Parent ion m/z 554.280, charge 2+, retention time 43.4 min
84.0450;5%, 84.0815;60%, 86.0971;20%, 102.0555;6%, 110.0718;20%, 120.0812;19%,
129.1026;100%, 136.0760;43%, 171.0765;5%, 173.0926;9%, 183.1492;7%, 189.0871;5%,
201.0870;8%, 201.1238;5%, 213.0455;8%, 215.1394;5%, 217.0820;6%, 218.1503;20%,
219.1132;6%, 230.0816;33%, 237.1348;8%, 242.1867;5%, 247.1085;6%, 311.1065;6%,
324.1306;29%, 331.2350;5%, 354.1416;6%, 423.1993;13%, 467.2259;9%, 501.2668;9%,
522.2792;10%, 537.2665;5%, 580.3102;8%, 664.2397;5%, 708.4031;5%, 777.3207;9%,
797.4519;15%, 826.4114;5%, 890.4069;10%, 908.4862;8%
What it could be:
  YM[+15.9949]SEHLLKA [99%]
Molecular formula: C49H78N12O15S
Monoisotopic mass: 1106.5430 Da
Matched intensity: 47%
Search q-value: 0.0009
Taxon: Homo sapiens
Peak annotations:
* 218.15 = y2
* 331.24 = y3
* 797.45 = y7
* 311.11 = b2
* 664.24 = b5
* 777.32 = b6
* 890.41 = b7
* 201.12 = y2-NH3
* 247.11 = b2-CH4SO
* 826.41 = b7-CH4SO
* 522.28 = p-CH4SO^2+
* 354.14 = int SEH
* 467.23 = int SEHL
* 84.05 = Imm-E-H2O
* 84.08 = Imm-K-NH3
* 86.10 = Imm-L/I
* 102.06 = Imm-E
* 110.07 = Imm-H
* 136.08 = Imm-Y

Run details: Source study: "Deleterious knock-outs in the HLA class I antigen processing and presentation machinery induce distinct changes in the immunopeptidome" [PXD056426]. Sample: Homo sapiens. Experimental condition: strain: HAP1; material: cultured cells; extract: HLA class I immunopeptides (W6/32 immunoprecipitation). No protease step here; the peptides were measured undigested. Measured on Q Exactive HF (HCD).